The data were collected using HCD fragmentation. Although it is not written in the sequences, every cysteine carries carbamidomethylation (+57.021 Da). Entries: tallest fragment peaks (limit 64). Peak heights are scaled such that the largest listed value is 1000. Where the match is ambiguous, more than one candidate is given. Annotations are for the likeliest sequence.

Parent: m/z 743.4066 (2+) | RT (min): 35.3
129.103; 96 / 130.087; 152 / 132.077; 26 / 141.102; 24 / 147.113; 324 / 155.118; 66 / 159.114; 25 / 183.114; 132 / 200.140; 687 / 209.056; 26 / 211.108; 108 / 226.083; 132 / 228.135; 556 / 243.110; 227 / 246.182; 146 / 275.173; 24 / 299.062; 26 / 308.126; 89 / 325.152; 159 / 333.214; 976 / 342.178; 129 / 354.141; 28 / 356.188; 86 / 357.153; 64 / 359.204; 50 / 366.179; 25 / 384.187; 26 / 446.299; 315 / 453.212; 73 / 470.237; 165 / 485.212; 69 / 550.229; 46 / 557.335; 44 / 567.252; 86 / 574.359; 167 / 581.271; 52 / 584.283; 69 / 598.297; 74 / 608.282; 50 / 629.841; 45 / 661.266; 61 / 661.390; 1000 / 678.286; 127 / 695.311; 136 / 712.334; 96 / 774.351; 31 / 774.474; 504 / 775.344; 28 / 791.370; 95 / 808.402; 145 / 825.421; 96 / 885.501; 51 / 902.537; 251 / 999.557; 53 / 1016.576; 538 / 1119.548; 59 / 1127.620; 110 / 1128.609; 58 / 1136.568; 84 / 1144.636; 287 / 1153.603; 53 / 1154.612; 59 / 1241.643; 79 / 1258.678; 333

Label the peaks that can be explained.
* 147.113 = y1
* 246.182 = y2
* 333.214 = y3
* 446.299 = y4
* 574.359 = y5
* 661.390 = y6
* 774.474 = y7
* 902.537 = y8
* 1016.576 = y9
* 1144.636 = y10
* 1258.678 = y11
* 629.841 = y11 2+
* 228.135 = b2
* 342.178 = b3
* 470.237 = b4
* 584.283 = b5
* 712.334 = b6
* 825.421 = b7
* 1153.603 = b10
* 129.103 = y1-H2O
* 130.087 = y1-NH3
* 557.335 = y5-NH3
* 885.501 = y8-NH3
* 999.557 = y9-NH3
* 1241.643 = y11-NH3
* 211.108 = b2-NH3
* 325.152 = b3-NH3
* 453.212 = b4-NH3
* 567.252 = b5-NH3
* 695.311 = b6-NH3
* 808.402 = b7-NH3
* 1136.568 = b10-NH3
* 200.140 = a2
* 243.110 = int NQ
* 357.153 = int NQN
* 485.212 = int NQNQ
* 1154.612 = b10 iso1

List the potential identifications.
* NLNQNQISQISVK (0.99)

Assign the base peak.
What appears at m/z 661.390 is y6, namely the last 6 residues (SQISVK), charge 1+.

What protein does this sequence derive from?
Leucine-rich repeat-containing protein 57 (LRRC57, Q8N9N7), residues 159 to 171.

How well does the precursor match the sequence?
Computed m/z 743.4046, giving +2.7 ppm error.

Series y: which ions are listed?
y1, y2, y3, y4, y5, y6, y7, y8, y9, y10 and y11.